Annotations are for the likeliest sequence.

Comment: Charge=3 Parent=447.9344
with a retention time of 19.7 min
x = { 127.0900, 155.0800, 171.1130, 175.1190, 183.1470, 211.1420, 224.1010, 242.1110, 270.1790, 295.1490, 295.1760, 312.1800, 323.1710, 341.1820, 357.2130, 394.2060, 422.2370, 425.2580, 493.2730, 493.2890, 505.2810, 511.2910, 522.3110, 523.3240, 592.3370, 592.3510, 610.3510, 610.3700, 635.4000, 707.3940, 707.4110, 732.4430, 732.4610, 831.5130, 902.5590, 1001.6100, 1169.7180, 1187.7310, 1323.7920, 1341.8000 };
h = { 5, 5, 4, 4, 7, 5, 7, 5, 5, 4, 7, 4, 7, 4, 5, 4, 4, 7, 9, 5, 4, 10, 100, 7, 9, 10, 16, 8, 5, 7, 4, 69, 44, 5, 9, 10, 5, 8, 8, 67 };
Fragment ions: {"175.12": "y1 +R", "312.18": "y2 +H", "425.26": "y3 +L", "522.31": "y4 +P", "635.40": "y5 +L", "732.44": "y6 +P", "831.51": "y7 +V", "902.56": "y8 +A", "1001.61": "y9 +V", "1187.73": "y11 +SV", "155.08": "b2 +GP", "242.11": "b3 +S", "341.18": "b4 +V", "511.29": "b6 +VA", "610.35": "b7 +V", "707.41": "b8 +P", "295.15": "y2-NH3", "505.28": "y4-NH3", "1169.72": "y11-H2O", "224.10": "b3-H2O", "323.17": "b4-H2O", "422.24": "b5-H2O", "493.27": "b6-H2O", "592.35": "b7-H2O", "1341.80": "prec", "171.11": "int. VA", "183.15": "int. PL-CO", "211.14": "int. PL", "270.18": "int. VVA", "357.21": "int. SVVA"}
Suggested sequence: GPSVVAVPLPLHR
Estimated confidence: secure
Elemental formula: C62H104N18O15
Theoretical neutral mass: 1340.7929 Da
Precursor error: -8.5 ppm
Species: Bos taurus

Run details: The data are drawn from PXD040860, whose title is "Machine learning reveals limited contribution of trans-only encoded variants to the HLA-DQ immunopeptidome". Sample origin: Homo sapiens. Digestion enzyme: none used. Instrument of acquisition: TripleTOF 5600.